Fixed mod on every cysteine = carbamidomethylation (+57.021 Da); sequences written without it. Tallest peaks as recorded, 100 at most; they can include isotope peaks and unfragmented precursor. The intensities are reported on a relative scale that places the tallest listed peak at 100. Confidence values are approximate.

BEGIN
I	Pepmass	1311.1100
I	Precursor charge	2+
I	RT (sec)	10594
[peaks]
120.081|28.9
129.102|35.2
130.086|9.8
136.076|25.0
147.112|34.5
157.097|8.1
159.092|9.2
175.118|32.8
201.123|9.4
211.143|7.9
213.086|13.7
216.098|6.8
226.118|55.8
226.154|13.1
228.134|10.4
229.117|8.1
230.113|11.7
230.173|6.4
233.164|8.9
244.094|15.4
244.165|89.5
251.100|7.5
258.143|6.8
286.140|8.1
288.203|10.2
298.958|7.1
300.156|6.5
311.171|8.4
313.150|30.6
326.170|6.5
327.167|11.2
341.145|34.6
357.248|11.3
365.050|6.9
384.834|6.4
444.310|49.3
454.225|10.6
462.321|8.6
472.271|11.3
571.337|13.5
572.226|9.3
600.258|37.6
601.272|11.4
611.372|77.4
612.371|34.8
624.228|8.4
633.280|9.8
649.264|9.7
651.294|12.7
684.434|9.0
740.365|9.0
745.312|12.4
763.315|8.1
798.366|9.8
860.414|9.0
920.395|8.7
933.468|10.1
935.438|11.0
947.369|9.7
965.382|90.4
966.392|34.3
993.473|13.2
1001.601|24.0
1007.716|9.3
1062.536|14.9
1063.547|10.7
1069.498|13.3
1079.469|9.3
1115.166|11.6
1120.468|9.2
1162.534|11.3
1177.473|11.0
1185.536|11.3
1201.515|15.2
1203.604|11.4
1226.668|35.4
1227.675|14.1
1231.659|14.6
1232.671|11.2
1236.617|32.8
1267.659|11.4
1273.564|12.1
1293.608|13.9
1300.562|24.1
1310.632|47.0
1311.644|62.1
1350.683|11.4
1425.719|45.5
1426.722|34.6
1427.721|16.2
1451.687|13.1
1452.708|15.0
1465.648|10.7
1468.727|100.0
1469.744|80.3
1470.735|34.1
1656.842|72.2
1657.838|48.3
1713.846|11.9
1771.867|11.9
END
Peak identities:
* 120.081 = immonium F
* 129.102 = y1-H2O+
* 130.086 = y1-NH3+
* 136.076 = immonium Y
* 147.112 = y1+
* 226.118 = b2+
* 226.154 = y2-H2O+
* 244.165 = y2+
* 286.140 = DGL internal
* 313.150 = b3+
* 326.170 = DIP internal
* 357.248 = y3+
* 472.271 = y4+
* 571.337 = y5+
* 600.258 = b6+
* 684.434 = y6+
* 745.312 = b7-H2O+
* 763.315 = b7+
* 947.369 = b9-H2O+
* 965.382 = b9+
* 966.392 = b9+ M+1
* 1001.601 = y9+
* 1177.473 = b11+
* 1231.659 = y11+
* 1232.671 = y11+ M+1
* 1656.842 = y15+
* 1657.838 = y15+ M+1
* 1771.867 = y16+
Suggested sequence: PQSATDYSDPDNVDDGLFIVDIPK, probability 0.99
Precursor mass error: -4.8 ppm
Intensity explained: 37%
Cleavages seen: 15 of 23
Protein: Transport and Golgi organization protein 1 homolog (MIA3, Q5JRA6)
Residues: 428-451
Taxon: Homo sapiens
Order taken from the database: P1-Q2, A4-D6, P10-D11, N12-V13, G16-F18

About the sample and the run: Material from Homo sapiens was analysed. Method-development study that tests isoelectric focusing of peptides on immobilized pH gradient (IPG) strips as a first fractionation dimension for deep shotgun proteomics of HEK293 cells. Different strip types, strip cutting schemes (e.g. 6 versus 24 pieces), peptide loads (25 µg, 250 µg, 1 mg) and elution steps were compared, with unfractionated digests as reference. The sample: run type: fraction series; strain: HEK293; material: cells; dose: 250 µg peptide; fraction: 01. Proteins were digested with trypsin. Fragmentation used: HCD.